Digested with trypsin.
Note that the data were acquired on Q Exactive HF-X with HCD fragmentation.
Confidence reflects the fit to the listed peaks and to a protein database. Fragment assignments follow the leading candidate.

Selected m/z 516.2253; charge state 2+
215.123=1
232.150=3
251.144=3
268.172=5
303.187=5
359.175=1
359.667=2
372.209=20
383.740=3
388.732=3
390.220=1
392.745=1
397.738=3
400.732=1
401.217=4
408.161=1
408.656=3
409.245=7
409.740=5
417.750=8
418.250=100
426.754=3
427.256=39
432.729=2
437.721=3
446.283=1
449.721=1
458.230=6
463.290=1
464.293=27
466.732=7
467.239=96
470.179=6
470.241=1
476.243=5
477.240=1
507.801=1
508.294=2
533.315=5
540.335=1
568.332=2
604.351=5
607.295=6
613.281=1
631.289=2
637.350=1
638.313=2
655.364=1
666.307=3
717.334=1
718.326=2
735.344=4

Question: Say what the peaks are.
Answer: 232.150 b2-H3PO4+; 251.144 y2-NH3+; 268.172 y2+; 303.187 b3-H3PO4+; 383.740 y7-H3PO4++; 432.729 y7++; 446.283 y4-H2O+; 464.293 y4+; 467.239 precursor-H3PO4++; 470.179 b4-H3PO4+; 533.315 y5-H3PO4+; 604.351 y6-H3PO4+; 613.281 y5-H2O+; 631.289 y5+; 666.307 b6-H3PO4+

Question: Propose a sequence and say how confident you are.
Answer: S[Phospho]R[Label:13C(6)]AS[Phospho]PVSR[Label:13C(6)]
Probability: 90%
Could also be: nothing close

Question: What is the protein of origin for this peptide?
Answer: Serine/arginine repetitive matrix protein 2 (SRRM2, Q9UQ35), residues 1913 to 1920.